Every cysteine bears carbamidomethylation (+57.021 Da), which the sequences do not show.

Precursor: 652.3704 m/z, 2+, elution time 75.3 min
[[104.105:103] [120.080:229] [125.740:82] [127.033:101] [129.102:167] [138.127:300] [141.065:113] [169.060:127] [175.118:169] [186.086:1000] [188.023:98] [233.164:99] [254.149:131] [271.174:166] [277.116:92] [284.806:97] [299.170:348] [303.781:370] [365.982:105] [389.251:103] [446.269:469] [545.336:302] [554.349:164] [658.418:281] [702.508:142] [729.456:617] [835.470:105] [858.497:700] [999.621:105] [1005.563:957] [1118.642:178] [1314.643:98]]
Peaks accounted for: 175.118 y1 +R; 389.251 y3 +TL; 446.269 y4 +G; 545.336 y5 +V; 658.418 y6 +L; 729.456 y7 +A; 858.497 y8 +E; 1005.563 y9 +F; 1118.642 y10 +I; 186.086 b2 +AN; 299.170 b3 +I; 169.060 b2-NH3; 271.174 a3; 277.116 FE internal; 120.080 imm(F)
Proposed peptide: ANIFEALVGTLR, probability 99%
Formula: C59H98N16O17
Calculated mass: 1302.7296 Da
Precursor mass error: -2.6 ppm
Cleavage: one end was not made by the enzyme
Order taken from the database: A1-N2, T10-L11

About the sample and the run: The material is from Actinia fragacea. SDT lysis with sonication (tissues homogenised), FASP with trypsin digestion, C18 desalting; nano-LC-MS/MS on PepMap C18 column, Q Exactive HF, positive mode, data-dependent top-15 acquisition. The protease here was trypsin. Instrument: Q Exactive HF, HCD.